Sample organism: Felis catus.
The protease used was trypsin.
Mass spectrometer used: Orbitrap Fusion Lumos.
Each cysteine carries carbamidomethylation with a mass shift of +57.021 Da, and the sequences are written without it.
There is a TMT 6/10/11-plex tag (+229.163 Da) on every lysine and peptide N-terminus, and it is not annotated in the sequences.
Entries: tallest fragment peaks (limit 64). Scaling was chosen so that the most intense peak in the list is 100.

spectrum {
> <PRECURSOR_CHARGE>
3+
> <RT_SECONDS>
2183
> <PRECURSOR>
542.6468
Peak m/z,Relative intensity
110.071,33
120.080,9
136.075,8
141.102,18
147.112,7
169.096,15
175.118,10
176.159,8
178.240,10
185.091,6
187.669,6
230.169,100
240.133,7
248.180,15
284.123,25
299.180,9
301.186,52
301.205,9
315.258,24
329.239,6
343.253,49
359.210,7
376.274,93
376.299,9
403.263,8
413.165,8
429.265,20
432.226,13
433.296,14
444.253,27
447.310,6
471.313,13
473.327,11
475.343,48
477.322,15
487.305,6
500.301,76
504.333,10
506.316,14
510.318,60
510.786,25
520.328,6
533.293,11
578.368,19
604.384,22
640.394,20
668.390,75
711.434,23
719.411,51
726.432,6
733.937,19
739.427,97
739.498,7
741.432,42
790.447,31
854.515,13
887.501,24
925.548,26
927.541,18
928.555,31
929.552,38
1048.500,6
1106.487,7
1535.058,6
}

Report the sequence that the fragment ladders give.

Taking the precursor at m/z 542.6468 with its charge of 3+, we get a neutral mass of 1624.919 Da.

From a start of water plus a proton (19.018), the y ions read from the C-terminal end:
y1 376.274: +357.256 = K(+229.16)
y2 475.343: +99.069 = V
y3 604.384: +129.041 = E
y4 719.411: +115.027 = D
y5 790.447: +71.036 = A
y6 887.501: +97.054 = P
Delta (MH+ - last y): 738.42 = residues not identified by this step

From a start of one proton (1.007), the b ions read from the N-terminal end:
b1 301.205: +300.198 = A with the terminal +229.16
b2 429.265: +128.060 = Q
b3 500.301: +71.036 = A
b5 668.390: +168.089 = a gap that may be A + P (this step gives no order)
b6 739.427: +71.037 = A

The steps fix AQA[gap 168.089]APADEVK, where a mass stands for residues that they leave open.

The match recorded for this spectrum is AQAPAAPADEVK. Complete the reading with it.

168.089: PA, 168.090 by calculation
Peptide mass: 1624.919 Da (calculated).

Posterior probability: 0.99
Peak labels: 230.169 [cleaved tag], 240.133 [APA internal], 284.123 [PAD internal], 301.205 [b1], 376.274 [y1], 413.165 [PADE internal], 429.265 [b2], 444.253 [y6++], 475.343 [y2], 500.301 [b3], 604.384 [y3], 640.394 [a5], 668.390 [b5], 711.434 [a6], 719.411 [y4], 739.427 [b6], 790.447 [y5], 887.501 [y6]